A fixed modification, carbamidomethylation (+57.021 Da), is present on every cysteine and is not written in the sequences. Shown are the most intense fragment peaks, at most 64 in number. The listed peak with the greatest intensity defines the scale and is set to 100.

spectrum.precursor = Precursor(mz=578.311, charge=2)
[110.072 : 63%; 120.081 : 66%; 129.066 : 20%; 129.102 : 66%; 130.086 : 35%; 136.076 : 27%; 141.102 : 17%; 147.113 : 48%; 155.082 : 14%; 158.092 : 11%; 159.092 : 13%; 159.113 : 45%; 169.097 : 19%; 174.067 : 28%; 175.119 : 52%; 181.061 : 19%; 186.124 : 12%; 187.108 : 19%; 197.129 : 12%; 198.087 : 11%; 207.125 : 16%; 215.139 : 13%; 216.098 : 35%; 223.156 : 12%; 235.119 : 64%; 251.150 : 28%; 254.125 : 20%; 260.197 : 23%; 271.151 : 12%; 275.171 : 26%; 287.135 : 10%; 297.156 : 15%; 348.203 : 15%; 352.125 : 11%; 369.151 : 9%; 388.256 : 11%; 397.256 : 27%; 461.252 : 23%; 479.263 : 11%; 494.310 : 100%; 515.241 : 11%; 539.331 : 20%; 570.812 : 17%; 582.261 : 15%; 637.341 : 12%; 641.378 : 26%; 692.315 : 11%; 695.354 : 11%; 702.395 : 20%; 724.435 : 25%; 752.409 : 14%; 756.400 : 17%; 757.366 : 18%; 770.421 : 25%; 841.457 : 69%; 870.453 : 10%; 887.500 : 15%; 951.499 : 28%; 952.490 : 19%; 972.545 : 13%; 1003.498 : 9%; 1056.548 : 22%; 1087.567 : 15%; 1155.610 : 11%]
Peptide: VSQAEFPHIK
Certainty: 99%
Modifications: none; Theoretical neutral mass: 1154.6084 Da; Backbone bonds with an ion: 9 of 9
Interpreted peaks:
m/z 110.07: immonium H
m/z 120.08: immonium F
m/z 129.10: y1-H2O+
m/z 130.09: y1-NH3+
m/z 147.11: y1+
m/z 159.11: a2+
m/z 169.10: b2-H2O+
m/z 187.11: b2+
m/z 198.09: internal SQ-H2O
m/z 207.13: internal PH-CO
m/z 216.10: internal SQ
m/z 223.16: internal HI-CO
m/z 235.12: internal PH
m/z 251.15: internal HI
m/z 260.20: y2+
m/z 287.14: internal SQA
m/z 297.16: b3-H2O+
m/z 348.20: internal PHI
m/z 397.26: y3+
m/z 494.31: y4+
m/z 515.24: b5+
m/z 641.38: y5+
m/z 752.41: y6-H2O+
m/z 770.42: y6+
m/z 841.46: y7+
m/z 951.50: y8-H2O+
m/z 952.49: y8-NH3+
m/z 1056.55: y9+
m/z 1155.61: precursor+

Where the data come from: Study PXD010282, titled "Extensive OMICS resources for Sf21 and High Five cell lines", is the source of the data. Species listed for the study: Spodoptera frugiperda and Trichoplusia ni. Experimental condition: strain: Sf21; material: cells; extract: tryptic peptides, high pH reversed-phase prefractionated; method: MaxQuant Andromeda peak list, HCD FTMS. The digesting enzyme was trypsin. Where isotope peaks gave a fragment's charge, it was converted to its singly charged m/z.